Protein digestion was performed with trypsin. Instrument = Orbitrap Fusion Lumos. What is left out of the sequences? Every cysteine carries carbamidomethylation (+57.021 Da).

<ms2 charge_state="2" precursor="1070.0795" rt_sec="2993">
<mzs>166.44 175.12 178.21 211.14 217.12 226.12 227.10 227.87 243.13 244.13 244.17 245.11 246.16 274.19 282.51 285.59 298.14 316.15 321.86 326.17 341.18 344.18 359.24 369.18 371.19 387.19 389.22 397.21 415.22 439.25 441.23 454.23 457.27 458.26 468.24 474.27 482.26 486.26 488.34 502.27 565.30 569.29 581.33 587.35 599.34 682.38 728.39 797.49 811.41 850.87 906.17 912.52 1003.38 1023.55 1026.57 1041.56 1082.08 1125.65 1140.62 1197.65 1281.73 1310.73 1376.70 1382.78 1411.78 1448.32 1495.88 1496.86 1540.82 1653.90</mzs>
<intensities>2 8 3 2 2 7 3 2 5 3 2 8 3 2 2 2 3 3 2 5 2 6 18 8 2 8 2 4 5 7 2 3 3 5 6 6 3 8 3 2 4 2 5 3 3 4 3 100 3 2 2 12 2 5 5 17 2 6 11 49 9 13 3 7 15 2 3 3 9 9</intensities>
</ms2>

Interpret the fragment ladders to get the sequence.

Since the precursor at m/z 1070.0795 has charge 2+, its neutral mass is 2138.144 Da.

From the C-terminus, the y series, with water plus one proton (19.018) as its origin:
y1 175.12: +156.10 = R
y2 246.16: +71.04 = A
y3 359.24: +113.08 = L/I
y4 474.27: +115.03 = D
y5 587.35: +113.08 = L/I
y7 797.49: +210.14 = tentatively L/I + P, order unknown
y8 912.52: +115.03 = D
y9 1041.56: +129.04 = E
y10 1140.62: +99.06 = V
y11 1197.65: +57.03 = G
y12 1310.73: +113.08 = L/I
y13 1411.78: +101.05 = T
y14 1540.82: +129.04 = E
y15 1653.90: +113.08 = L/I
Remaining mass between the last y ion and MH+: 485.25 = unidentified residues

b fragments, read from the N-terminus, starting with one proton (1.007):
b 244.13: +243.12 = tentatively D + K, or R + S, order unknown
b 387.19: +143.06 = E(+14.02)
b 486.26: +99.07 = V
b 599.34: +113.08 = L/I
b 728.39: +129.05 = E

Partial sequence: [gap 243.12]E[Methyl]VLETLGVED[gap 210.14]LDLAR. L = Leu or Ile.

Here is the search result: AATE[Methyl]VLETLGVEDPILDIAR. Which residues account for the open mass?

The gap of 243.12 is AAT, calculated 243.122.
The gap of 210.14 is PI, calculated 210.137.
Its calculated mass is 2138.147 Da, and the precursor gives 2138.144.

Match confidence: probable, 90%
Assigned peaks: 175.12 (y1), 246.16 (y2), 359.24 (y3), 474.27 (y4), 587.35 (y5), 797.49 (y7), 912.52 (y8), 1041.56 (y9), 1140.62 (y10), 1197.65 (y11), 1310.73 (y12), 1411.78 (y13), 1540.82 (y14), 1653.90 (y15), 244.13 (b3), 387.19 (b4), 486.26 (b5), 599.34 (b6), 728.39 (b7), 1023.55 (y9-H2O), 226.12 (b3-H2O), 369.18 (b4-H2O), 468.24 (b5-H2O), 581.33 (b6-H2O), 811.41 (b8-H2O), 458.26 (a5), 211.14 (PI internal), 217.12 (TE[Methyl]-CO internal), 227.10 (TE[Methyl]-H2O internal), 243.13 (E[Methyl]V internal), 245.11 (TE[Methyl] internal), 298.14 (ATE[Methyl]-H2O internal), 316.15 (ATE[Methyl] internal), 326.17 (DPI internal), 344.18 (TE[Methyl]V internal), 415.22 (ATE[Methyl]V internal), 439.25 (DPIL internal), 457.27 (TE[Methyl]VL internal)